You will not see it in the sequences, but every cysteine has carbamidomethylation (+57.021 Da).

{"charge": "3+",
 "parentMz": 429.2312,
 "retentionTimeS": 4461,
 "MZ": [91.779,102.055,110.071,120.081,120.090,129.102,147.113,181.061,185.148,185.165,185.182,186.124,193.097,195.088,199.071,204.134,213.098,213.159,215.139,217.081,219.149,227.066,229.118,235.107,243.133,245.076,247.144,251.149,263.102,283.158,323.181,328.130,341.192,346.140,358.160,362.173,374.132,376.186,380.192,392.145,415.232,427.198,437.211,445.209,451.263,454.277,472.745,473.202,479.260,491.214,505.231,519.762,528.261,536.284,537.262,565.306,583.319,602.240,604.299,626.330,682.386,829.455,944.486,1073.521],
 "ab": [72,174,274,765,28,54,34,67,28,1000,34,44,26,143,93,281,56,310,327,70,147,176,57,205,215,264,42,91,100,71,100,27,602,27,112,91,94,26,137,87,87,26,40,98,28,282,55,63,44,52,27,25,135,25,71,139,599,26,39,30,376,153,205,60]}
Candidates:
#1 VLEDFVEIHGK	99%
Mass error: +0.3 ppm | Backbone bonds with an ion: 9 of 10 | Species: Mus musculus | Observed mass: 1284.672 Da | Residues the ladder does not order: V1-L2
Peak assignments: 102.055 -> imm(E); 110.071 -> imm(H); 120.081 -> imm(F); 129.102 -> y(1)-H2O+; 147.113 -> y(1)+; 185.165 -> a(2)+; 186.124 -> y(2)-H2O+; 195.088 -> HG internal; 204.134 -> y(2)+; 213.159 -> b(2)+; 215.139 -> LE-CO internal; 217.081 -> ED-CO internal; 219.149 -> FV-CO internal; 227.066 -> ED-H2O internal; 229.118 -> VE internal; 235.107 -> DF-CO internal; 243.133 -> LE internal; 245.076 -> ED internal; 247.144 -> FV internal; 251.149 -> IH internal; 263.102 -> DF internal; 283.158 -> y(5)-H2O++; 323.181 -> y(3)-H2O+; 341.192 -> y(3)+; 358.160 -> LED internal; 362.173 -> DFV internal; 374.132 -> EDF-H2O internal; 376.186 -> FVE internal; 380.192 -> EIH internal; 392.145 -> EDF internal; 415.232 -> y(7)++; 437.211 -> EIHG internal; 454.277 -> y(4)+; 472.745 -> y(8)++; 479.260 -> VEIH internal; 491.214 -> EDFV internal; 505.231 -> LEDF internal; 528.261 -> y(9)-H2O++; 537.262 -> y(9)++; 565.306 -> y(5)-H2O+; 583.319 -> y(5)+; 604.299 -> b(5)+; 682.386 -> y(6)+; 829.455 -> y(7)+; 944.486 -> y(8)+; 1073.521 -> y(9)+

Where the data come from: The specimen is from Mus musculus. The sample: material: retina; genotype: Pde6b rd10 homozygous; health: retinitis pigmentosa model; time: postnatal day 38; setting: dark rearing to postnatal day 28, then cyclic light rearing for 9 days; sex: male. Cleaved with trypsin. Fragmentation was carried out by HCD, with Q Exactive as the instrument.